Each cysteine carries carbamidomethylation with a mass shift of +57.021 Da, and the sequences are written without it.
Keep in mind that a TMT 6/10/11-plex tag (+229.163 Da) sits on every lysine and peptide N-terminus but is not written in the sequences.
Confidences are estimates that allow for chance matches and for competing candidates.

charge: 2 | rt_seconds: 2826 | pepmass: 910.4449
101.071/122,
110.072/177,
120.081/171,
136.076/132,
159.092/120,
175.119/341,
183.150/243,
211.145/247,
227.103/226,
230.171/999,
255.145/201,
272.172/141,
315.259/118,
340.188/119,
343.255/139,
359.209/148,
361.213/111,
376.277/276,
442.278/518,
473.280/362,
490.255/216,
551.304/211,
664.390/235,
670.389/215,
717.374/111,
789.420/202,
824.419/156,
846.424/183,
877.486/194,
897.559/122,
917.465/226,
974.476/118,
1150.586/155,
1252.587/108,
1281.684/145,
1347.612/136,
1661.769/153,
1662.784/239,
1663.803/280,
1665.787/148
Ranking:
1. MELNEAWEDLQGR 0.99
Modified residues: only the fixed ones; Chemical formula: C75[13C]4H123N20[15N]O26S; Monoisotopic mass: 1818.8773 Da; Error: -1.1 ppm; Protein: Spectrin alpha chain, erythrocytic 1 (SPTA1, P02549); Location: 1265-1277
Interpreted peaks: [(230.171, "cleaved tag"), (473.280, "y(4)"), (175.119, "y(1)"), (917.465, "b(6)"), (490.255, "b(2)"), (846.424, "b(5)"), (1347.612, "b(9)"), (101.071, "Q immonium"), (159.092, "W immonium"), (974.476, "y(8)"), (361.213, "b(1)"), (717.374, "b(4)")]

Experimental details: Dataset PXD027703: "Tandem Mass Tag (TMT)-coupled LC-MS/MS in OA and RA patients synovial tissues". Sample from Homo sapiens. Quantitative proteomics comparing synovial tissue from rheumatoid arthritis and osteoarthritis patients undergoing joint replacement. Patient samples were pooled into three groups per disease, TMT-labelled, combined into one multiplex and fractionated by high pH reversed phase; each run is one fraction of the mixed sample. The sample: run type: fraction series; material: synovial tissue; mixed groups: rheumatoid arthritis pools and osteoarthritis pools; extract: high pH reversed-phase peptide fraction. Enzyme: trypsin. Peptides were fragmented with HCD and the spectra were recorded on Q Exactive.